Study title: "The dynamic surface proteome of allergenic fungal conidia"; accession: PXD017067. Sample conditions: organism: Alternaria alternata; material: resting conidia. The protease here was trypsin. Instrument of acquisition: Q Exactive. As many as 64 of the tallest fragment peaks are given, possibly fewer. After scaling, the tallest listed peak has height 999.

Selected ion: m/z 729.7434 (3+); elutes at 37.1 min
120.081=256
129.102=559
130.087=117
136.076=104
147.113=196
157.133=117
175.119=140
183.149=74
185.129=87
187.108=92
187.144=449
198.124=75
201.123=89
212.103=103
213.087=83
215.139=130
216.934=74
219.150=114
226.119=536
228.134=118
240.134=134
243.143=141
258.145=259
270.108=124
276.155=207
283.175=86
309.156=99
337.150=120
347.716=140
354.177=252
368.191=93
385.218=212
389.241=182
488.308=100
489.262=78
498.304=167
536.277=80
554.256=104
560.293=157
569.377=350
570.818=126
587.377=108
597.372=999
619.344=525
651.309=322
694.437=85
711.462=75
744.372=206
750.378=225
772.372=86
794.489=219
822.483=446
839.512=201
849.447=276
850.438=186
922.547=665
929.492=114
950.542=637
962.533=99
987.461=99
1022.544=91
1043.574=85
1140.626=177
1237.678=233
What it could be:
* IDRIVPQQPPNGGLDVVIEK	very high
PTMs: none
Molecular formula: C97H163N27O30
Theoretical neutral mass: 2186.2059 Da
Mass error: +1.1 ppm
Bonds covered: 13 of 19
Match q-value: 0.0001
Neutral mass: 2186.208 Da
Cleavage: one end was not made by the enzyme
Annotation: y1-H2O = 129.10 | y1-NH3 = 130.09 | y1 = 147.11 | internal PQ-CO = 198.12 | a2 = 201.12 | internal PN = 212.10 | internal PQ = 226.12 | internal GGL = 228.13 | y2-H2O = 258.15 | y2 = 276.16 | internal PPN = 309.16 | b6^2+ = 347.72 | internal PQQ = 354.18 | b3-NH3 = 368.19 | b3 = 385.22 | y3 = 389.24 | y4 = 488.31 | b4 = 498.30 | internal PNGGLD = 554.26 | a5 = 569.38 | y11^2+ = 570.82 | y5 = 587.38 | b5 = 597.37 | y12^2+ = 619.34 | a7 = 794.49 | b7 = 822.48 | a8 = 922.55 | b8 = 950.54 | y10 = 1043.57 | y11 = 1140.63 | y12 = 1237.68